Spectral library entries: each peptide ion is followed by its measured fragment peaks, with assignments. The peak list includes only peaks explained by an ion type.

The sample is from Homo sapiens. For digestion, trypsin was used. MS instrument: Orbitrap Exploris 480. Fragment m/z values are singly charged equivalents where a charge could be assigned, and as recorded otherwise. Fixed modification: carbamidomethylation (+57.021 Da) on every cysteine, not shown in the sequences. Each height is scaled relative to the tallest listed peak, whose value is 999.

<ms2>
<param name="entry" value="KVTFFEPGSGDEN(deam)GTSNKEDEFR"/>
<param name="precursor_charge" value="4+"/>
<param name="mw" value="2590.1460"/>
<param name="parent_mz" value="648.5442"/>
<mzs>277.121 322.188 414.164 451.233 476.290 525.240 566.266 623.362 644.303 695.299 713.814 724.407 734.394 735.386 752.403 771.319 799.837 823.405 849.458 906.481 1024.481 1164.540 1182.543 1408.607 1667.682 1685.690 1724.695 1742.701 1821.758 1839.770</mzs>
<intensities>24 59 29 25 80 35 33 102 26 38 56 47 24 21 206 30 87 30 21 21 55 23 131 37 36 161 46 234 329 999</intensities>
<ion>"internal-FE" "y2" "internal-PGSGD" "y3" "b4" "internal-TFFE" "y4" "b5" "prec-17^4" "y5" "y12^2" "a6" "b6-18" "b6-17" "b6" "y13^2" "y14^2" "y6" "b7" "b8" "y8" "y10-18" "y10" "y12-18" "y15-18" "y15" "y16-18" "y16" "y17-18" "y17"</ion>
</ms2>
How sure: 0.98